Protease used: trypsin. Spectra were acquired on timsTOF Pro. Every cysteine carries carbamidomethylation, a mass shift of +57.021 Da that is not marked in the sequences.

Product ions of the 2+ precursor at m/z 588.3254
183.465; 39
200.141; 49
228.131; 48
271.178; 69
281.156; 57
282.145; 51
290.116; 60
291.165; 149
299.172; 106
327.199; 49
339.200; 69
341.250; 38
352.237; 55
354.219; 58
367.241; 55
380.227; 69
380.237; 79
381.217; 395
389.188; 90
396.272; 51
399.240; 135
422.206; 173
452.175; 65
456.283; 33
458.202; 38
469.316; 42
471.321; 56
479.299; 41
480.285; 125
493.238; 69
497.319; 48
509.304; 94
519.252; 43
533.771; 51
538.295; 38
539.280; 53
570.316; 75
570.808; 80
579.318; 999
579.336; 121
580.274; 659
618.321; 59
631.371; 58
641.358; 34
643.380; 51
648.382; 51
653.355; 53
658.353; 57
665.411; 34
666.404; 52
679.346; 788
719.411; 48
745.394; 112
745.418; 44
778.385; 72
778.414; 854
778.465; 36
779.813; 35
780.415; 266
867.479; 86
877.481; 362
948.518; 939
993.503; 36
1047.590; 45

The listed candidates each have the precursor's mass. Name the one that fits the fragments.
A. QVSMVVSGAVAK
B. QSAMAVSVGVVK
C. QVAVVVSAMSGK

C, peptide QVAVVVSAMSGK. Matched b and y ions: 4 for A, 1 for B and 11 for C.

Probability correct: 99%
Peak assignments:
a2	200.141
b2	228.131
a3	271.178
b3-H2O	281.156
b3-NH3	282.145
int. SAM	290.116
y3	291.165
b3	299.172
b4-H2O	380.227
b4-NH3	381.217
int. VSAM	389.188
y4	422.206
b5-H2O	479.299
b5-NH3	480.285
y5	493.238
prec-H2O^2	579.318
y6	580.274
y7	679.346
y8	778.414
b9-H2O	867.479
y9	877.481
y10	948.518
y11	1047.590